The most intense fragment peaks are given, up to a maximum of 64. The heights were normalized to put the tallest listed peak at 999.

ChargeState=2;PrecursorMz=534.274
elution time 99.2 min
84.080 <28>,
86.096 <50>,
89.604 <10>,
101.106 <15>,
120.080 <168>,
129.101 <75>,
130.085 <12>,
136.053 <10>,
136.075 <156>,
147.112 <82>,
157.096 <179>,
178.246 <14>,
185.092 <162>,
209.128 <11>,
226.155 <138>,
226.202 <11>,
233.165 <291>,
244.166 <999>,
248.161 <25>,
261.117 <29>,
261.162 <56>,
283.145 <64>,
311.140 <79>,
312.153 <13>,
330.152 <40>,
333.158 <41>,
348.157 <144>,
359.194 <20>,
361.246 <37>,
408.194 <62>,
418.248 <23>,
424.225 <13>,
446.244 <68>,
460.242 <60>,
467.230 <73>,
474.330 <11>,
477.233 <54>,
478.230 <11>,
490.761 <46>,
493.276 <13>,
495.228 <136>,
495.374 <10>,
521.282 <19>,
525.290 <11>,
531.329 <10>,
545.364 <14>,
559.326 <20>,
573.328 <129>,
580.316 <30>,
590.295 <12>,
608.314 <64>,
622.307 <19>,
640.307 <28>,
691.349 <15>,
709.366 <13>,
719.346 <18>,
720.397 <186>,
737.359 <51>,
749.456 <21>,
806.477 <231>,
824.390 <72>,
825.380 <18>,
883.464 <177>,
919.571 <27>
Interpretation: SPYFITDPK (near certain, 99%)
Monoisotopic mass: 1066.5335 Da | Explained intensity: 83% | Bond coverage: 8 of 8
Peaks accounted for: {"y2": 244.166, "int. FI-28": 233.165, "y6": 720.397, "a2": 157.096, "y7": 883.464, "imm. F": 120.080, "b2": 185.092, "imm. Y": 136.075, "b3": 348.157, "y2-18": 226.155, "b4": 495.228, "y5": 573.328, "y1": 147.112, "int. YF": 311.140, "y1-18": 129.101, "a4": 467.230, "b7": 824.390, "b5": 608.314, "int. YF-28": 283.145, "int. PYF": 408.194, "y4": 460.242, "int. FI": 261.162, "int. PYFITD": 737.359, "imm. L/I": 86.096, "y8^2": 490.761, "b3-18": 330.152, "a5": 580.316, "imm. K-17": 84.080, "y3": 359.194, "int. PYFI": 521.282, "imm. K": 101.106, "b6-18": 691.349, "int. YFI": 424.225, "b6": 709.366, "y1-17": 130.085, "b5-18": 590.295}

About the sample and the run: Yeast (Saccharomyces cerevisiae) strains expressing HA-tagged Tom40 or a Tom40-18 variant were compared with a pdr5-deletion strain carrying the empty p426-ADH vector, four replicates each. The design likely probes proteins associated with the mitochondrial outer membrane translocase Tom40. The sample: organism: Saccharomyces cerevisiae. enzyme=trypsin. Fragmentation | HCD.